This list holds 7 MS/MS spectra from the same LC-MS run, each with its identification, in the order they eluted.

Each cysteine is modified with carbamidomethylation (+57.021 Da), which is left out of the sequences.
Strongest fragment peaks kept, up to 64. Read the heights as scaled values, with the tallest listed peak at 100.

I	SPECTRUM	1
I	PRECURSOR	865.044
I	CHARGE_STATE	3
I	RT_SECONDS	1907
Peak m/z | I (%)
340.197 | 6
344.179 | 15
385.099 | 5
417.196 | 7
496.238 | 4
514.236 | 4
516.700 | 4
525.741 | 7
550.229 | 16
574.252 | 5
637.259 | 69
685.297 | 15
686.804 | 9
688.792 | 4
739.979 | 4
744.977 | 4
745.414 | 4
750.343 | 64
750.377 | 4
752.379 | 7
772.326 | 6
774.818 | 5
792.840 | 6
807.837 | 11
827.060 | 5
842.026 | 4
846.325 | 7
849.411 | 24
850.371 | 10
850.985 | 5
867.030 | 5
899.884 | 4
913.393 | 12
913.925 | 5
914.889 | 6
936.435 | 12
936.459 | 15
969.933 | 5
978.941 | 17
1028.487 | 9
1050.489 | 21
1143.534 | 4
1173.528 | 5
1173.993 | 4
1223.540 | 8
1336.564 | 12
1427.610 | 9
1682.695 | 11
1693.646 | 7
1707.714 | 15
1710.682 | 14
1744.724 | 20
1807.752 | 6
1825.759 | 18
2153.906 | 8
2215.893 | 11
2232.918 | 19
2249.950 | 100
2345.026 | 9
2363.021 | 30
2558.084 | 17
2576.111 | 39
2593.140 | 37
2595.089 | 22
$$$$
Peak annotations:
mz,ion
340.20,int. PNK
344.18,b3
525.74,y9 2+
550.23,y4
574.25,y10-H2O 2+
637.26,y5
750.34,y6
772.33,b14 2+
774.82,y14-NH3 2+
849.41,y7
913.39,b17-H2O 2+
936.44,y8
969.93,b18-H2O 2+
978.94,b18 2+
1028.49,b9
1050.49,y9
1336.56,y12
1744.72,b16
1825.76,b17-H2O
2232.92,y20-NH3
2249.95,y20
2345.03,y21-H2O
2363.02,y21
2593.14,precursor
Possible sequences:
  TELPNKDETNDNGDNSVLSDQCK - fairly high, 90%
Elemental formula: C102H165N31O46S
Explained intensity: 61%
Backbone bonds with an ion: 10 of 22
Order not fixed by the main ion series: T1-E2, P4-T9, N10-D11, N12-D14, D20-K23

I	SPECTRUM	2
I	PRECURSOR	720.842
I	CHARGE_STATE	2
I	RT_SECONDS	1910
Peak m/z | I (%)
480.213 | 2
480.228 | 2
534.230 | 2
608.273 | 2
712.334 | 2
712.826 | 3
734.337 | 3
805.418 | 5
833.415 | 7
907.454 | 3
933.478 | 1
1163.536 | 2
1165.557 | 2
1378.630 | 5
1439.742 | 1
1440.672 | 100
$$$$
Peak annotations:
mz,ion
480.21,y4
534.23,b4
608.27,y5
712.33,precursor-NH3 2+
805.42,a7
833.42,b7
907.45,y8
1163.54,b10
1440.67,precursor
Possible sequences:
  RFDDTVVQSDMK - fairly high, 90%
Elemental formula: C60H97N17O22S
Explained intensity: 88%
Backbone bonds with an ion: 4 of 11
Order not fixed by the main ion series: R1-D4, T5-V7, S9-D10, M11-K12

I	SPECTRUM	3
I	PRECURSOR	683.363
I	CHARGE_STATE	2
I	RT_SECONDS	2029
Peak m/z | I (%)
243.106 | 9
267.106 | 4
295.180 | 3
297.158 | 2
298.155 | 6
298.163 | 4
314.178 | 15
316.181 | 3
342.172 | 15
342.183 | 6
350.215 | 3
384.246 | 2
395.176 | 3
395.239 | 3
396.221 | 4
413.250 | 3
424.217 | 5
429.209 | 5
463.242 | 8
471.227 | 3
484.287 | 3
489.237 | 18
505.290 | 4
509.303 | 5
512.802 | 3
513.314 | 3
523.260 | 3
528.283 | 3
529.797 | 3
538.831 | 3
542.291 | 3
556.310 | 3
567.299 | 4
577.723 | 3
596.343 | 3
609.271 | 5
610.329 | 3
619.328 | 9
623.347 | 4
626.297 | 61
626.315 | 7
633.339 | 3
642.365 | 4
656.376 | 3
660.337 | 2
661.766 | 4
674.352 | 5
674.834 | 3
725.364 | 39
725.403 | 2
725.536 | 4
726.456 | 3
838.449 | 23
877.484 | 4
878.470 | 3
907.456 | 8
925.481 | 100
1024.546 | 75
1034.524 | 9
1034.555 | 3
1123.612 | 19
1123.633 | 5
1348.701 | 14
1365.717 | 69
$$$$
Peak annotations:
mz,ion
350.22,int. IVH
471.23,y4-H2O
489.24,y4
609.27,y5-NH3
623.35,b5-H2O
626.30,y5
674.35,precursor-H2O 2+
725.36,y6
838.45,y7
877.48,b7
1365.72,precursor
Possible sequences:
  LREEIVHEQGR - fairly high, 90%
Elemental formula: C57H96N20O19
Explained intensity: 35%
Backbone bonds with an ion: 4 of 10
Order not fixed by the main ion series: L1-E4, E8-R11

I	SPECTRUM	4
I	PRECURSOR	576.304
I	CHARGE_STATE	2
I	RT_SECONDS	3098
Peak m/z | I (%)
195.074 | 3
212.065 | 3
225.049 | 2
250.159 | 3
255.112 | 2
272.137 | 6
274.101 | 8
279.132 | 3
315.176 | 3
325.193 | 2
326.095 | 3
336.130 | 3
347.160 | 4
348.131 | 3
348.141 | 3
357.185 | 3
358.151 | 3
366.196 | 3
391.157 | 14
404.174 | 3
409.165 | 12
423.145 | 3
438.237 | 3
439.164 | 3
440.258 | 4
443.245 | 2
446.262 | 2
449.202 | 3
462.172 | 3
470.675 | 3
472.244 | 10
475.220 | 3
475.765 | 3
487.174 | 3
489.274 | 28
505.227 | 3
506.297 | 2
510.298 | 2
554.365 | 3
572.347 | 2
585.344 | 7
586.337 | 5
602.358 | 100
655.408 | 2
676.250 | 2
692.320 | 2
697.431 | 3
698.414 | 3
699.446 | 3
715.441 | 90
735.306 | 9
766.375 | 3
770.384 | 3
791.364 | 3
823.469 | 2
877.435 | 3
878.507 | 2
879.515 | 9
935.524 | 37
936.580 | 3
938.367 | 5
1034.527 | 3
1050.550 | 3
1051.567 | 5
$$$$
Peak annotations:
mz,ion
274.10,b3
449.20,int. DGYI
472.24,y4-NH3
489.27,y4
602.36,y5
697.43,y6-H2O
698.41,y6-NH3
715.44,y6
878.51,y7
935.52,y8
1050.55,y9
Possible sequences:
  TDGYILSLNR - high, 99%
Elemental formula: C50H82N14O17
Explained intensity: 60%
Backbone bonds with an ion: 6 of 9
Order not fixed by the main ion series: S7-R10

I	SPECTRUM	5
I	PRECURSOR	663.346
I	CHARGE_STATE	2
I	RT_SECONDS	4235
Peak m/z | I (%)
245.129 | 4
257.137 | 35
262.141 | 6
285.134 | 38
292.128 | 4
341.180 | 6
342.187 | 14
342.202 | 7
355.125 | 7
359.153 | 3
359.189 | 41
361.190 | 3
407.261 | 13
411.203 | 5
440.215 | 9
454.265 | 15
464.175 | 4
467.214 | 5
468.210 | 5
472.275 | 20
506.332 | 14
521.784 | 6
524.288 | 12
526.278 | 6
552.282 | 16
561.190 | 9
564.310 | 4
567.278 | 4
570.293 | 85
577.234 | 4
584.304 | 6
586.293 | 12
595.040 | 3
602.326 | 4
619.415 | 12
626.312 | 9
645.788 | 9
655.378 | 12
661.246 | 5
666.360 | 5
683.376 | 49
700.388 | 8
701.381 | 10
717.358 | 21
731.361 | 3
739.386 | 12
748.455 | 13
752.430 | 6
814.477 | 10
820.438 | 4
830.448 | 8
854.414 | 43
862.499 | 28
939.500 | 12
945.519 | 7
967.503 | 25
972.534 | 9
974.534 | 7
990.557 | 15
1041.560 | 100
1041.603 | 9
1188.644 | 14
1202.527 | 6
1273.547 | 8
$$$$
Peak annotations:
mz,ion
245.13,int. FP
257.14,a2
262.14,y2
285.13,b2
341.18,y3-H2O
342.19,y6-NH3 2+
342.20,int. LLD
359.19,y3
361.19,b6-H2O 2+
454.27,y4-H2O
472.28,y4
570.29,int. PMLLD
626.31,b5
683.38,int. PMLLDI
700.39,y6
739.39,b6
854.41,b7
967.50,b8
1041.56,y9
1188.64,y10
Possible sequences:
  HFPMLLDIPDK - high, 99%
Elemental formula: C62H96N14O16S
Explained intensity: 59%
Backbone bonds with an ion: 7 of 10
Order not fixed by the main ion series: P3-L5, D10-K11
Likely also present: DGYQNQLVFLK (2+), giving y3 407.26, b4 464.18, y4 506.33, y5 619.42

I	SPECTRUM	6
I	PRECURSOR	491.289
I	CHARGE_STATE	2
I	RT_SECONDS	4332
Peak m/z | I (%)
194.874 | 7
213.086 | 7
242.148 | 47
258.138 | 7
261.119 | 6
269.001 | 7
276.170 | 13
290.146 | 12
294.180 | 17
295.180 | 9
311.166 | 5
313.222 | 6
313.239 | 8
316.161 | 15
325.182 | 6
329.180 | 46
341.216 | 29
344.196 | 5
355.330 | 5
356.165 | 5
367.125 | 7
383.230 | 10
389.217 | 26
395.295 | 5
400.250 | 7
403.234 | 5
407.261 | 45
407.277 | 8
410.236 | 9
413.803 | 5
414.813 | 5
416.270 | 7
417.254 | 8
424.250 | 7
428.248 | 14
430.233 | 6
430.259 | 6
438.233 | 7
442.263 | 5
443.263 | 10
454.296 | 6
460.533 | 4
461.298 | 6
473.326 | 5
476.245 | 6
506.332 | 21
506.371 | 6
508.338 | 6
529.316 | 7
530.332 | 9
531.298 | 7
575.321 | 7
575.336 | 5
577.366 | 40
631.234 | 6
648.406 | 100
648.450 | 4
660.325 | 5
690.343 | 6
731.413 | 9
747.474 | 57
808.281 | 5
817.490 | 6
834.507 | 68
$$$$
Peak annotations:
mz,ion
242.15,int. VAA
276.17,y2-H2O
294.18,y2
316.16,b3-H2O
329.18,int. SVAA
341.22,int. VAAV
407.26,y3
476.25,b5
506.33,y4
575.32,b6
577.37,y5
648.41,y6
747.47,y7
834.51,y8
Possible sequences:
  FSVAAVIFK - high, 99%
Elemental formula: C49H76N10O11
Explained intensity: 59%
Backbone bonds with an ion: 7 of 8
Order not fixed by the main ion series: F8-K9

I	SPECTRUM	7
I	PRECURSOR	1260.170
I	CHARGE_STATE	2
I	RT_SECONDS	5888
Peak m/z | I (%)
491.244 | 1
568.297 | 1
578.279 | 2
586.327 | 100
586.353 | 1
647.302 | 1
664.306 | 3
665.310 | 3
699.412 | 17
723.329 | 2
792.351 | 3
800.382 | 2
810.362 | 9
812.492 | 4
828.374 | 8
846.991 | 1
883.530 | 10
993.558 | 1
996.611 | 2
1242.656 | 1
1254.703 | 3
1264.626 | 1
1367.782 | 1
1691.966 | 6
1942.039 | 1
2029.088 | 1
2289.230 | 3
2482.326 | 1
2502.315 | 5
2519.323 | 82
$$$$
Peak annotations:
mz,ion
491.24,b4
578.28,b5
586.33,y6
647.30,b6-H2O
665.31,b6
699.41,y7
800.38,a7
810.36,b7-H2O
812.49,y8
828.37,b7
883.53,y9
996.61,y10
1254.70,y12
1367.78,y13
1691.97,y16
1942.04,y18
2029.09,y19
2289.23,y21
2519.32,precursor
Possible sequences:
  TEFLSSYPLNIEEIALIPGSLGR - high, 99%
Elemental formula: C115H183N27O36
Explained intensity: 93%
Backbone bonds with an ion: 12 of 22
Order not fixed by the main ion series: T1-E2, F3-L4, P8-N10, P18-R23

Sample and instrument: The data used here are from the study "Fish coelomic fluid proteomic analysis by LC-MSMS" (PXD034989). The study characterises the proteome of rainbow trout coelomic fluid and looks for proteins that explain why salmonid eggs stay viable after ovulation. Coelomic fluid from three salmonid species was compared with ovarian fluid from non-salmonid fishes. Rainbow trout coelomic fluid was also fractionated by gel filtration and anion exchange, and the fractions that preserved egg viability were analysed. Digestion was done with trypsin. The measurements were made on timsTOF Pro.